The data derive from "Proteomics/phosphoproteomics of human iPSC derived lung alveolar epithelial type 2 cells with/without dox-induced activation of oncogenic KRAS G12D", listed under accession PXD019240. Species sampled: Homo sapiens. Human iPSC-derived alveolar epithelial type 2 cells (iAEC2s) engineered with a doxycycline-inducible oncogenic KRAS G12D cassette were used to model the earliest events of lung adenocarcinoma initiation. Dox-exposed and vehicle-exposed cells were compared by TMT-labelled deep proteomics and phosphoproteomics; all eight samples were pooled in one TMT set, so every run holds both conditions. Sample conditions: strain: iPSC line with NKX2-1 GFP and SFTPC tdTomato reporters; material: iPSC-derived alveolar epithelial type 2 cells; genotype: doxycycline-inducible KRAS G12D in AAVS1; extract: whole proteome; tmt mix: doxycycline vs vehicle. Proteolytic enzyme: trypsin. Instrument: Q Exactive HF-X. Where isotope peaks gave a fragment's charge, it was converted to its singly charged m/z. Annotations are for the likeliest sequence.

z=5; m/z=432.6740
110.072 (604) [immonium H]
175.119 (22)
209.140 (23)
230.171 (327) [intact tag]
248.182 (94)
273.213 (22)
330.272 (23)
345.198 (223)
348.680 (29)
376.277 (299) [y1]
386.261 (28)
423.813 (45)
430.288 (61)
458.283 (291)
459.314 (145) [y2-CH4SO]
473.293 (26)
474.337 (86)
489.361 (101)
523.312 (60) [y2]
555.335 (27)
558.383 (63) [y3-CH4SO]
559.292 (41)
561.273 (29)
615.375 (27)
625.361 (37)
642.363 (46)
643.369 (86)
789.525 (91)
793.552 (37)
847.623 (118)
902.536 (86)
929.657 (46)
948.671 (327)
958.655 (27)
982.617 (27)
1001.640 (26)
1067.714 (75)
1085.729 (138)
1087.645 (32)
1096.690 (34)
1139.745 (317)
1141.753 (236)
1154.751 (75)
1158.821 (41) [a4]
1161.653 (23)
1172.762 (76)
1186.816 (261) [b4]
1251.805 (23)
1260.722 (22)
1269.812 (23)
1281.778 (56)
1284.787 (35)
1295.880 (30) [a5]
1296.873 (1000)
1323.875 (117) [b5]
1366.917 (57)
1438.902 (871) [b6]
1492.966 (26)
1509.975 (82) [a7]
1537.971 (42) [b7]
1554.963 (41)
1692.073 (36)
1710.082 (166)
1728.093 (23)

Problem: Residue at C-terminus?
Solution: Lysine, K.

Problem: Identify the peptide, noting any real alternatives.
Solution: (tmt)-K(tmt)K(tmt)IEHDVVM(ox)K(tmt) (0.99)

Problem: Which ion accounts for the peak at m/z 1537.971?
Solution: m/z 1537.971, ion b7, the first 7 residues (KKIEHDV), charge 1+.

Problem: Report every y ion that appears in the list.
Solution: y1 and y2.

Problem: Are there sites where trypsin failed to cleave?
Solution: Missed cleavages: 2; C-terminal to K1 and K2.

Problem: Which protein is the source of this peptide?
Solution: Leydig cell tumor 10 kDa protein homolog (C19orf53, Q9UNZ5), residues 59 to 68.